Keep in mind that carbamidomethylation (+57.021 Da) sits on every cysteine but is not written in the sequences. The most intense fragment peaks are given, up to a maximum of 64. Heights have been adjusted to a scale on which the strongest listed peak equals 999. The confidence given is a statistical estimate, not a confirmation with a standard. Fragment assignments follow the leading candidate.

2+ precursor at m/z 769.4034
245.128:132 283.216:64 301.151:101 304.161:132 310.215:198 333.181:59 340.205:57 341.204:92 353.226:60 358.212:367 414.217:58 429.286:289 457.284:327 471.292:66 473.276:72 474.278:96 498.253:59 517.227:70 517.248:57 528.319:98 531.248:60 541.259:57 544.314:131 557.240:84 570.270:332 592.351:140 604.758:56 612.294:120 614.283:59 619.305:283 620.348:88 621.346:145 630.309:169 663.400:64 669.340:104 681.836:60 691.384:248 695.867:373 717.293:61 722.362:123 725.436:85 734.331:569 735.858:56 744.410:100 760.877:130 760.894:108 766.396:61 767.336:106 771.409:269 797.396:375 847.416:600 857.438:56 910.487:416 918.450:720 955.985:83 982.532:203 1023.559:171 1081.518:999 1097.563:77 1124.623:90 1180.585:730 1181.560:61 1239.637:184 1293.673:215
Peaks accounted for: 304.16: y2 | 619.31: y5 | 734.33: y6 | 847.42: y7 | 918.45: y8 | 1081.52: y9 | 541.26: y9^2 | 1180.59: y10 | 1293.67: y11 | 695.87: y12^2 | 245.13: b2 | 358.21: b3 | 457.28: b4 | 620.35: b5 | 691.38: b6 | 717.29: y6-NH3 | 340.21: b3-H2O | 429.29: a4 | 592.35: a5 | 760.89: precursor-NH3^2 | 310.22: internal-PIV | 473.28: internal-PIVY | 544.31: internal-PIVYA
Best match: FPIVYAIDSVEER, very strong, 99%
PTMs: none
Monoisotopic mass: 1536.7824 Da
Mass error: +6.4 ppm
Share of listed intensity explained: 59%
Bond coverage: 9 of 12
Residues the ladder does not order: S9-E11, E12-R13

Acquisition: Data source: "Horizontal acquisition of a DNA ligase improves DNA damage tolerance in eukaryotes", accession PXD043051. Sample species: Adineta vaga. Sample details: material: whole animal soluble protein extract. The peptides result from digestion with trypsin. Instrument | timsTOF Pro.